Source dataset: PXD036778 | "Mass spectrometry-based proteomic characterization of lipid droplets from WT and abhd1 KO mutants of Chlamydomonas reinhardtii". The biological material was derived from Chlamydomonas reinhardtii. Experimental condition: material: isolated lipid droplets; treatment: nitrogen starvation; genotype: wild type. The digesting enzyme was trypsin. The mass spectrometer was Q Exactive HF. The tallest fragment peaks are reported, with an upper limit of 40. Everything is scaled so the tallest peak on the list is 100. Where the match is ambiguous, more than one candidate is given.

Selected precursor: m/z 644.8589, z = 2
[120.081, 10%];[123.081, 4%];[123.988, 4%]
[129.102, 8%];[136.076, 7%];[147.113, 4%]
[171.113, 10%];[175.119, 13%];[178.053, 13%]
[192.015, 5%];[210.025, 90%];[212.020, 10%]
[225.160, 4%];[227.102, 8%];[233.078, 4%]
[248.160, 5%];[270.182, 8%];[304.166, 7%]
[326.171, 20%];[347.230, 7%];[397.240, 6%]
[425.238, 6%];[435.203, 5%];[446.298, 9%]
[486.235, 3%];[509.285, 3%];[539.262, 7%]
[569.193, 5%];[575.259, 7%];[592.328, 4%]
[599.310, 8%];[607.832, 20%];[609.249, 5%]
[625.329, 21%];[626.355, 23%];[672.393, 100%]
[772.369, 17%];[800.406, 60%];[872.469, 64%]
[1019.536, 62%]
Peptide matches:
#1 IGVFAEPEVVTK, firm, 99%
Elemental formula: C60H97N13O18
Error: -3.3 ppm
Explained intensity: 48%
Backbone bonds with an ion: 8 of 11
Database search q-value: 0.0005
Protein: protein-serine/threonine phosphatase (CHLRE_10g443550v5, A0A2K3DAN5)
Residues: 282-293
Taxon: Chlamydomonas reinhardtii
Peak identities:
120.08,immonium F
129.10,y1-H2O
147.11,y1
171.11,b2
227.10,EP internal
248.16,y2
270.18,b3
304.17,GVF internal
326.17,PEV internal
347.23,y3
425.24,PEVV internal
446.30,y4
672.39,y6
872.47,y8
1019.54,y9